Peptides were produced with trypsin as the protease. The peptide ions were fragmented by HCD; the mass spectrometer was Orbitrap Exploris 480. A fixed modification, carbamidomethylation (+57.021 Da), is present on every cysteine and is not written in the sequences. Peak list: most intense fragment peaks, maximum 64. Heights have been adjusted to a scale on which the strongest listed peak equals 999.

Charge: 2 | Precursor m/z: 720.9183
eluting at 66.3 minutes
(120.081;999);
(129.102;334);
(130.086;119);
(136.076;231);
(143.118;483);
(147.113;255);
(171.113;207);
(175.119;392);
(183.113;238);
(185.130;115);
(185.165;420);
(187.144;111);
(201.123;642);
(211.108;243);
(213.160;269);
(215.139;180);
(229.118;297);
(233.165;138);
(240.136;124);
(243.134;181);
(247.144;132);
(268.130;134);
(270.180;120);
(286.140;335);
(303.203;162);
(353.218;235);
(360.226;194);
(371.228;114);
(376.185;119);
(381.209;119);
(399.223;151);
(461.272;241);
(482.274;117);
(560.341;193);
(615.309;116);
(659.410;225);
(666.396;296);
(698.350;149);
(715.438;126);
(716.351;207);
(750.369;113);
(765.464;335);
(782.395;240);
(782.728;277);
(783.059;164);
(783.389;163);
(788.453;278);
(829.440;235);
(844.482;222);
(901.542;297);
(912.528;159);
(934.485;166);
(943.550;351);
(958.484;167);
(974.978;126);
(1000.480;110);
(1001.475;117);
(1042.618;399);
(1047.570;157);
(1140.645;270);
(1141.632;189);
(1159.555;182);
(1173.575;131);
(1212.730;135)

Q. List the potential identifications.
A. EVGIVVQ(deam)ADLIGVK [near certain, 99%]

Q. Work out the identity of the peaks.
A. 147.113 [y1] | 303.203 [y3] | 715.438 [y7] | 844.482 [y8] | 943.550 [y9] | 1042.618 [y10] | 1212.730 [y12] | 229.118 [b2] | 286.140 [b3] | 399.223 [b4] | 129.102 [y1-H2O] | 130.086 [y1-NH3] | 211.108 [b2-H2O] | 268.130 [b3-H2O] | 381.209 [b4-H2O] | 201.123 [a2] | 371.228 [a4] | 270.180 [int. VGI]

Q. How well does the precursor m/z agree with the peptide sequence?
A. Error -1.0 ppm vs. calculated m/z 720.9190.

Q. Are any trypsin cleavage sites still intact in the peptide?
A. The peptide contains none.

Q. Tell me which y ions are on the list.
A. y1, y3, y7, y8, y9, y10 and y12.